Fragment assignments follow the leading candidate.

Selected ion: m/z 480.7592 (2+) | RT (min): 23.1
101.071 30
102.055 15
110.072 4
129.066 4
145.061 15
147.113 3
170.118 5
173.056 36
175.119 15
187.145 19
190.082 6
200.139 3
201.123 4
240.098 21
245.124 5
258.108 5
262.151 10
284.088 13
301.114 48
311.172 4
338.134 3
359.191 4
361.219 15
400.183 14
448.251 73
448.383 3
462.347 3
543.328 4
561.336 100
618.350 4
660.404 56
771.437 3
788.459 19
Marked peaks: y1 +R at 175.12, y2 +S at 262.15, y3 +V at 361.22, y4 +S at 448.25, y5 +L at 561.34, y6 +V at 660.40, y7 +Q at 788.46, b1 +[Carbamyl]-E at 173.06, b2 +Q at 301.11, b3 +V at 400.18, y2-NH3 at 245.12, y5-H2O at 543.33, y7-NH3 at 771.44, b2-NH3 at 284.09, a1 at 145.06, int. LS at 201.12, immonium Q at 101.07, immonium E at 102.06
Rank 1: [Carbamyl]-EQVLSVSR
How sure: highly likely
Modifications: carbamylation on the N-terminus; Calculated mass: 959.5036 Da; Cleavages seen: 7 of 7; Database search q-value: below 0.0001; Protein: Lysosome-associated membrane glycoprotein 2 (Lamp2, P17047); Protein positions: 339-346; Protein's organism: Mus musculus; Measured neutral mass: 959.504 Da; Residues the ladder does not order: none

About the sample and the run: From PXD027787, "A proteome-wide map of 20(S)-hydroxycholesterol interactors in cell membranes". The sample was obtained from Mus musculus. Sample conditions: strain: NIH3T3; material: cell lysate; extract: biotinylated 20(S)-hydroxycholesterol probe pulldown. The sample was digested using trypsin. Precursor fragmentation: HCD.